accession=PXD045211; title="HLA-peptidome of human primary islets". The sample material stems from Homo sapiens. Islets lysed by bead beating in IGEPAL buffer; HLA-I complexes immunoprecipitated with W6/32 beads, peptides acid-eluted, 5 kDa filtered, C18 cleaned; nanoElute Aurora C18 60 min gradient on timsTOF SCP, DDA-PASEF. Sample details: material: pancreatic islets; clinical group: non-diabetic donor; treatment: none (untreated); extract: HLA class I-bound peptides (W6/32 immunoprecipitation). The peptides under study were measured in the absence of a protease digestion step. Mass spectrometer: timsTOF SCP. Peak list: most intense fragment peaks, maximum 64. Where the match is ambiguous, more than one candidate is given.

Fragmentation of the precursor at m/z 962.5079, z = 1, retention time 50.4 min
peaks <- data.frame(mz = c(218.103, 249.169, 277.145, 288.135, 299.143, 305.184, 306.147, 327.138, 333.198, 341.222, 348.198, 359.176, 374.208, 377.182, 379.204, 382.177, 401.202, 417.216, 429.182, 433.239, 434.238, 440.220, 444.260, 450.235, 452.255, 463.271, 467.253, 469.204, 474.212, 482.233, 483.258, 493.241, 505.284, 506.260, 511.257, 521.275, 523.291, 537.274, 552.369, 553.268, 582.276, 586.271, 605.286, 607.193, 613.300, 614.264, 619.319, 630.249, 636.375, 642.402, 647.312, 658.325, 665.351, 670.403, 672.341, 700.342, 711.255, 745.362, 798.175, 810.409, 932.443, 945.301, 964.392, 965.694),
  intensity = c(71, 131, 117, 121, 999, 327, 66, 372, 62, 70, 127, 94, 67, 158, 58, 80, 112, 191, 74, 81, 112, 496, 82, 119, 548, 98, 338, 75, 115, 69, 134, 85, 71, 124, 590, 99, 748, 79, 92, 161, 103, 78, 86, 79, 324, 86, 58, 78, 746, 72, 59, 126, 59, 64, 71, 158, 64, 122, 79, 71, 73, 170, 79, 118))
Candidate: YYLAFSAK, confident, 99%
Formula: C48H67N9O12
Theoretical neutral mass: 961.4909 Da
Precursor error: +10.1 ppm
Intensity explained: 57%
Taxon: Homo sapiens
Residues whose order the peaks leave open: A7-K8
Peak labels: y3 (305.184) | y4 (452.255) | y5 (523.291) | y6 (636.375) | b2 (327.138) | b3 (440.220) | b4 (511.257) | b5 (658.325) | b6 (745.362) | y4-H2O (434.238) | y5-H2O (505.284) | y5-NH3 (506.260) | b4-H2O (493.241) | a2 (299.143) | a4 (483.258) | int AFS-H2O (288.135) | int AFS (306.147) | int YLA (348.198) | int AFSA (377.182)